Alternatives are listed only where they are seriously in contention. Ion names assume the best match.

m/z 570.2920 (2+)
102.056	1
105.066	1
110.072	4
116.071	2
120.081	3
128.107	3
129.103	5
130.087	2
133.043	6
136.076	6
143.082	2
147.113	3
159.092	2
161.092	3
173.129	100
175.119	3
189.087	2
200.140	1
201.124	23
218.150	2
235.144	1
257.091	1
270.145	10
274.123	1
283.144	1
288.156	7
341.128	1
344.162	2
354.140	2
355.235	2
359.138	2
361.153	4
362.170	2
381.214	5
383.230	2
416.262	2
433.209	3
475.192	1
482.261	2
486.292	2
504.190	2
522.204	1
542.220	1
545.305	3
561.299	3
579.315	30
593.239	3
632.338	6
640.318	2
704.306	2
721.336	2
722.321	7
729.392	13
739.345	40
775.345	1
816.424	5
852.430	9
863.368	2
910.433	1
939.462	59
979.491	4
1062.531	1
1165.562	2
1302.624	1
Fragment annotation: 129.103 [y1-18], 130.087 [y1-17], 133.043 [imm C(cam)], 136.076 [imm Y], 147.113 [y1], 173.129 [a2], 200.140 [y2-18], 201.124 [b2], 218.150 [y2], 270.145 [b3-18], 274.123 [int. IC(+57.02)], 288.156 [b3], 341.128 [int. C(+57.02)PT-18], 344.162 [int. PTY-18], 359.138 [int. C(+57.02)PT], 361.153 [int. SIC(+57.02)], 362.170 [int. PTY], 381.214 [y3], 383.230 [b4-18], 433.209 [int. PTYA], 482.261 [y4], 522.204 [int. C(+57.02)PTY], 561.299 [y5-18], 579.315 [y5], 640.318 [b6-18], 721.336 [y6-18], 722.321 [y6-17], 739.345 [y6], 852.430 [y7], 939.462 [y8]
Likeliest peptide: SISIC(+57.02)PTYAK [confident, 99%]
Formula: C50H82N12O16S
Precursor error: +0.2 ppm
Bonds covered: 8 of 9
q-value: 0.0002
Protein match: STI1 domain-containing protein (Tb06.4F7.320, Q585Z8)
Protein's organism: Trypanosoma brucei
Neutral mass: 1138.569 Da
Order not shown by the fragments: S1-I2

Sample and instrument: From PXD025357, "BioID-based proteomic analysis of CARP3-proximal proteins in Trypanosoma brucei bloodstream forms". In terms of species, the sample is from Trypanosoma brucei. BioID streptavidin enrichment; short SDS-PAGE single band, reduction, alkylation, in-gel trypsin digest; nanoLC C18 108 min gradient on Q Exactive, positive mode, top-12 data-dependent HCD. Recorded for this sample: material: cells; time: bloodstream form. Cleavage enzyme: trypsin. Run on Q Exactive. Peaks come from MaxQuant's processed lists, in which most multiply charged fragments are given as 1+.